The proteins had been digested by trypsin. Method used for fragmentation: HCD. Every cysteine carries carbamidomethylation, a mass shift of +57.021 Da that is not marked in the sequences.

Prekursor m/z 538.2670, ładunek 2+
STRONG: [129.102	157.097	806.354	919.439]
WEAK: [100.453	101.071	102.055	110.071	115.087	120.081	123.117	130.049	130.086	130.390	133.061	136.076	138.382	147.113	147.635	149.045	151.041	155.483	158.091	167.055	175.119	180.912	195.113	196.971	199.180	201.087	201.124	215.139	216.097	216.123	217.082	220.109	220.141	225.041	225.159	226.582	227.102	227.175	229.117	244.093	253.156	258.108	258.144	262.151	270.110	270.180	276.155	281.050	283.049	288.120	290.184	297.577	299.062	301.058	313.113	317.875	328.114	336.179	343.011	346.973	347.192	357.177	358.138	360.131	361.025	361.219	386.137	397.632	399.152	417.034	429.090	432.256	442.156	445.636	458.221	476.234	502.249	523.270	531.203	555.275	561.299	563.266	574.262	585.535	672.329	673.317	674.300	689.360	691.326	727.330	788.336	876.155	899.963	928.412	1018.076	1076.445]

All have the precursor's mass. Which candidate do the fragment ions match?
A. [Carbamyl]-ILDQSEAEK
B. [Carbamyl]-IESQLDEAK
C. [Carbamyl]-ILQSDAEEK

A

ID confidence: high
Explained peaks: 101.071 imm. Q; 102.055 imm. E; 129.102 a1; 130.086 y1-17; 147.113 y1; 157.097 b1; 201.087 EA internal; 201.124 LD-28 internal; 216.097 QS internal; 217.082 SE internal; 229.117 LD internal; 244.093 DQ internal; 258.144 y2-18; 270.110 SEA-18 internal; 270.180 b2; 276.155 y2; 288.120 SEA internal; 347.192 y3; 357.177 LDQ internal; 458.221 y4-18; 476.234 y4; 563.266 y5; 673.317 y6-18; 674.300 y6-17; 691.326 y6; 788.336 y7-18; 806.354 y7; 919.439 y8